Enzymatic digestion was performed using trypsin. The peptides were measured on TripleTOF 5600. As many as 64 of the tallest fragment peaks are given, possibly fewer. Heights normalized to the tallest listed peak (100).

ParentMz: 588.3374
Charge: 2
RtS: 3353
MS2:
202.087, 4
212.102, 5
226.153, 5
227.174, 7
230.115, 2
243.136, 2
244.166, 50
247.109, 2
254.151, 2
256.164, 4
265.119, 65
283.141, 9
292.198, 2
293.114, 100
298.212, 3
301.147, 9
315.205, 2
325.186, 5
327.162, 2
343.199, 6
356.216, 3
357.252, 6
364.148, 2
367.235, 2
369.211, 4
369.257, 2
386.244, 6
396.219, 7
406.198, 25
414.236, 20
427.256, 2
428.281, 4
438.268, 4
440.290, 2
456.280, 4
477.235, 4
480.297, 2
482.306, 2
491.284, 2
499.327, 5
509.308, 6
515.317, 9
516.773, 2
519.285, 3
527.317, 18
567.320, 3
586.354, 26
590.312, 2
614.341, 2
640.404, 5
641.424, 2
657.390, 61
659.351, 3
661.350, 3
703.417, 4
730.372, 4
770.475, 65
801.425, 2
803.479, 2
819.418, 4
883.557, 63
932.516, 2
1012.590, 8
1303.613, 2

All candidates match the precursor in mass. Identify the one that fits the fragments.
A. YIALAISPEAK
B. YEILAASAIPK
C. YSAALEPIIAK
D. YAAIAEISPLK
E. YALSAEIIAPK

Answer: B
Matched b and y ions stand at 1 for A, 16 for B, 1 for C, 3 for D and 5 for E.

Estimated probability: 99%
Explained peaks: 212.102 internal AAS-H2O, 226.153 y_2-H2O, 227.174 internal IL, 230.115 internal AAS, 244.166 y_2, 256.164 internal LAA, 265.119 a_2, 293.114 b_2, 298.212 internal ILA, 301.147 internal AASA, 343.199 internal LAAS, 356.216 internal EIL, 357.252 y_3, 369.211 internal SAIP, 406.198 b_3, 427.256 internal EILA, 428.281 y_4, 491.284 a_4, 515.317 y_5, 519.285 b_4, 586.354 y_6, 590.312 b_5, 657.390 y_7, 661.350 b_6, 730.372 b_7-H2O, 770.475 y_8, 801.425 b_8-H2O, 819.418 b_8, 883.557 y_9, 932.516 b_9, 1012.590 y_10